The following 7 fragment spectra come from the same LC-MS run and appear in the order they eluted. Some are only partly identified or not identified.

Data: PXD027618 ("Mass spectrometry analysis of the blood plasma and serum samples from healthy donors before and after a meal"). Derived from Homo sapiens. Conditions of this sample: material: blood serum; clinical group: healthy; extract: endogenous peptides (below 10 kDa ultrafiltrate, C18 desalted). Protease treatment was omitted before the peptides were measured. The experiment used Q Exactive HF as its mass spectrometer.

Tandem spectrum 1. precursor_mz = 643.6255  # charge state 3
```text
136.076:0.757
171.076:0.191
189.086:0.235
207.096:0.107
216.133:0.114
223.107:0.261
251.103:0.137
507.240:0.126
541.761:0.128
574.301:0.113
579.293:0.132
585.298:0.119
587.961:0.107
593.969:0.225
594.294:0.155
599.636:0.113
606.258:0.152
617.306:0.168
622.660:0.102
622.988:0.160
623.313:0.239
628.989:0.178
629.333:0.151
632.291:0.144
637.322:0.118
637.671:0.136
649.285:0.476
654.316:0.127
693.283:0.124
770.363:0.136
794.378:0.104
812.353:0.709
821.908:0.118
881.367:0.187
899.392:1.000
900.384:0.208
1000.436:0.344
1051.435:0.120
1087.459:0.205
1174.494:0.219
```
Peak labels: 136.076 Imm-Y, 189.086 y2-H2O, 207.096 y2, 216.133 int SK, 223.107 a2, 251.103 b2, 507.240 b9-NH3++, 632.291 b11-NH3++, 649.285 y6, 654.316 b5, 812.353 y7, 881.367 y8-H2O, 899.392 y8, 1000.436 y9, 1087.459 y10, 1174.494 y11
Proposed sequence: YSKQFTSSTSYNRGDST [confident]
Formula: C81H121N23O32
Protein match: Fibrinogen alpha chain (FGA, P02671)
Precursor neutral mass: 1927.855 Da

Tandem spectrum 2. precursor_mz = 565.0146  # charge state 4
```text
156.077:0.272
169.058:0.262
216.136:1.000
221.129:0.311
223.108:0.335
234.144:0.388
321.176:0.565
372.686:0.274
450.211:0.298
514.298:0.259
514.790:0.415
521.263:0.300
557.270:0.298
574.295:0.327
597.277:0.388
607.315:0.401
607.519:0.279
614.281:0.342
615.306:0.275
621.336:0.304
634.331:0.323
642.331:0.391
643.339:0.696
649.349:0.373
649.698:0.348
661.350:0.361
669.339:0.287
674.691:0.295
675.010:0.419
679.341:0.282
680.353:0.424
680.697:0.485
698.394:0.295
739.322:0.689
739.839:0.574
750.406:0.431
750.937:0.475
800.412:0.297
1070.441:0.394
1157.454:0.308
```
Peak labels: 216.136 y2-H2O, 234.144 y2, 321.176 y3, 450.211 y4, 557.270 y10++, 574.295 b5-H2O, 597.277 y5, 614.281 y11++, 679.341 b6, 739.322 y13++
Proposed sequence: KQFTSSTSYNRGDSTFESKS [fairly confident]
Formula: C95H145N27O37
Protein match: Fibrinogen alpha chain (FGA, P02671)
Precursor neutral mass: 2256.029 Da

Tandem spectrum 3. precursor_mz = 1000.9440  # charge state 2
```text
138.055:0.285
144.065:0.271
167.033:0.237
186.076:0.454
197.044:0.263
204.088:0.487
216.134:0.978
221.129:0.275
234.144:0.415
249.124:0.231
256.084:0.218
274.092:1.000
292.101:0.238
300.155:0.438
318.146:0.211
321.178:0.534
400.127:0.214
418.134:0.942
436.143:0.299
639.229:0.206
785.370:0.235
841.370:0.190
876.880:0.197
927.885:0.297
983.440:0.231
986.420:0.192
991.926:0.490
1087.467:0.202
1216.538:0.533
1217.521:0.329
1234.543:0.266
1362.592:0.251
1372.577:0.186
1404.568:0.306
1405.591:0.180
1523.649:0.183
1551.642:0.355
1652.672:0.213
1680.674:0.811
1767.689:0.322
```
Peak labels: 216.134 y2-H2O, 221.129 a2, 234.144 y2, 249.124 b2, 318.146 b3-H2O, 321.178 y3, 785.370 y7, 876.880 y16++, 991.926 parent-H2O++, 1216.538 b11, 1551.642 b14
Proposed sequence: FTSSTSYNRGDSTFESKS [fairly confident]
Formula: C84H125N23O34
Protein match: Fibrinogen alpha chain (FGA, P02671)
Precursor neutral mass: 1999.873 Da

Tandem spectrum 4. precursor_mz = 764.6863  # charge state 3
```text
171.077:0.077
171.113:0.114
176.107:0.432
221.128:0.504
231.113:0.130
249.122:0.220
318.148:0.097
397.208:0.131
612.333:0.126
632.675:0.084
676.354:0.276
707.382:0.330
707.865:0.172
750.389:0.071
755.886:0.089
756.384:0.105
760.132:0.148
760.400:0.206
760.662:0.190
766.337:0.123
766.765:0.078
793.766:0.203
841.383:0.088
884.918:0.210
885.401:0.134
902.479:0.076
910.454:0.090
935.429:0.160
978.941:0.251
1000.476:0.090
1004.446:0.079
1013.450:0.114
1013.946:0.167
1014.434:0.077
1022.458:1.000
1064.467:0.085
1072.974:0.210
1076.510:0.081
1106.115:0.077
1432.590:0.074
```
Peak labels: 221.128 a2, 231.113 b2-H2O, 249.122 b2, 318.148 b3-H2O, 397.208 y3, 612.333 y5, 841.383 y14++, 884.918 y15++, 935.429 y16++, 978.941 y17++, 1013.450 y18-H2O++, 1013.946 y18-NH3++, 1022.458 y18++, 1064.467 b19-H2O++, 1072.974 y19++, 1076.510 y9
Proposed sequence: FTSSTSYNRGDSTFESKSYK [fairly confident]
Formula: C99H146N26O37
Protein match: Fibrinogen alpha chain (FGA, P02671)
Precursor neutral mass: 2291.037 Da

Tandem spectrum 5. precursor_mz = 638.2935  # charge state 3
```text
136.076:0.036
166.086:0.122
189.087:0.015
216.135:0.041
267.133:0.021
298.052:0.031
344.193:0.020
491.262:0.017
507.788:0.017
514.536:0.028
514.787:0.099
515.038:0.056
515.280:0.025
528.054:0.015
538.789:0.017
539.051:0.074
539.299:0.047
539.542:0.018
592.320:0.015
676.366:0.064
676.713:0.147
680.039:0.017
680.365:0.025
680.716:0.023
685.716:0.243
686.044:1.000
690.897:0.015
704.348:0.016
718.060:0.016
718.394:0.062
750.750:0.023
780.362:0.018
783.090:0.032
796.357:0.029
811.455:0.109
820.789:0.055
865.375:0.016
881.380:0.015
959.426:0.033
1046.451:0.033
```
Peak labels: 136.076 Imm-Y, 166.086 y1, 216.135 b2, 267.133 y2, 344.193 b3, 491.262 b4, 592.320 b5, 780.362 b14++, 796.357 y7, 959.426 y8, 1046.451 y9
Proposed sequence: SKQFTSSTSYNRGDSTF [fairly confident]
Formula: C81H121N23O31
Protein match: Fibrinogen alpha chain (FGA, P02671)
Precursor neutral mass: 1911.859 Da

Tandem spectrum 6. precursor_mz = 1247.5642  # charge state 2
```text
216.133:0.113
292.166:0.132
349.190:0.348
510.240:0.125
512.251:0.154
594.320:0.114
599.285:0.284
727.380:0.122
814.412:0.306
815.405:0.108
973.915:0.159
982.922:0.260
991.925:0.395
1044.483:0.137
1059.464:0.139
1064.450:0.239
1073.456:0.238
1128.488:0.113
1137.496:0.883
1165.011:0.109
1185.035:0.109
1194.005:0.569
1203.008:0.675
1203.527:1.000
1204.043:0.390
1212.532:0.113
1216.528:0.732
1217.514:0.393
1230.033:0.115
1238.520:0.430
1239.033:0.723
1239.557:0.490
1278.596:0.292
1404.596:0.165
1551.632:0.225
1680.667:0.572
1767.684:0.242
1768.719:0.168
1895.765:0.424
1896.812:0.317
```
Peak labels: 349.190 y3, 510.240 int SYKM, 512.251 y4, 599.285 y5, 727.380 y6, 814.412 y7, 982.922 b18-H2O++, 991.925 b18++, 1044.483 b9, 1064.450 b19-H2O++, 1073.456 b19++, 1165.011 y21-H2O++, 1216.528 b11, 1239.033 parent-NH3++, 1278.596 y11, 1404.596 b13
Proposed sequence: FTSSTSYNRGDSTFESKSYKMA [fairly confident]
Formula: C107H160N28O39S
Protein match: Fibrinogen alpha chain (FGA, P02671)
Precursor neutral mass: 2493.114 Da

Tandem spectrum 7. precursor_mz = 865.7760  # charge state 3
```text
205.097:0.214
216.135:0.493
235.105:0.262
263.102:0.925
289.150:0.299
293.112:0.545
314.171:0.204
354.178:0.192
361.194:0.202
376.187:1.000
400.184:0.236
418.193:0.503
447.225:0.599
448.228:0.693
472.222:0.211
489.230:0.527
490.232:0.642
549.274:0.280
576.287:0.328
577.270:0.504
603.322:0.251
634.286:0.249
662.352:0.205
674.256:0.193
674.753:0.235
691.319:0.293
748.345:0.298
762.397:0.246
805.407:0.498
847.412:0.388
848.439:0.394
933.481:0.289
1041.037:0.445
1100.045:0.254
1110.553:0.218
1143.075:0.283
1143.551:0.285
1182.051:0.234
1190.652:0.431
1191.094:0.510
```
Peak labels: 216.135 b2, 293.112 y2-H2O, 662.352 b7, 848.439 b16++, 1041.037 b20++, 1110.553 b11
Proposed sequence: SKGFGGKYGIDKDKVDKSAVGFEY [tentative]
Precursor neutral mass: 2594.306 Da